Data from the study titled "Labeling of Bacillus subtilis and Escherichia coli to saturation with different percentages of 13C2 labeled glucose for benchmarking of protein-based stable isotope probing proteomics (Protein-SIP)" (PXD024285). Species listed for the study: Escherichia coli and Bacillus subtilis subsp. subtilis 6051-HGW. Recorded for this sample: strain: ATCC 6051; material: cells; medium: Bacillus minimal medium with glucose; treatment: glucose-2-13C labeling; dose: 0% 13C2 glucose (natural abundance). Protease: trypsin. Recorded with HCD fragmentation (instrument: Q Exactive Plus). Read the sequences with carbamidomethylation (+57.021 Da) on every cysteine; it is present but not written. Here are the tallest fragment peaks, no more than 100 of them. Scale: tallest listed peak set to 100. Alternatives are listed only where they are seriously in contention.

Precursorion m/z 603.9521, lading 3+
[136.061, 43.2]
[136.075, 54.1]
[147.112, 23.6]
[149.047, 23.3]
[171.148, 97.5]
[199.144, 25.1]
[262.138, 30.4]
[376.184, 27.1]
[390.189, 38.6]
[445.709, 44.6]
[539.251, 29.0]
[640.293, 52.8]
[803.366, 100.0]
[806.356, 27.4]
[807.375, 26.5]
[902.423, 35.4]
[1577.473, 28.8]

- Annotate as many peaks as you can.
  147.112: y1 +K; 262.138: y2 +D; 376.184: y3 +N; 539.251: y4 +Y; 640.293: y5 +T; 803.366: y6 +Y; 902.423: y7 +V; 806.356: y14²⁺; 199.144: b2 +VV; 807.375: b8; 445.709: b9-H2O²⁺; 171.148: a2; 136.075: imm Y

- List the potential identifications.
  VVDGHNNATVYTYNDK [high]

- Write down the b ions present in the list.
  b2 and b8.

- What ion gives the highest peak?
  Identity of m/z 803.366: y6 - the last 6 residues (YTYNDK), charge 1+.

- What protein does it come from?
  tRNA nuclease WapA (wapA, Q07833, Bacillus subtilis), residues 1020 to 1035.

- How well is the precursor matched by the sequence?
  The calculated m/z is 603.9516, so the error is +0.8 ppm.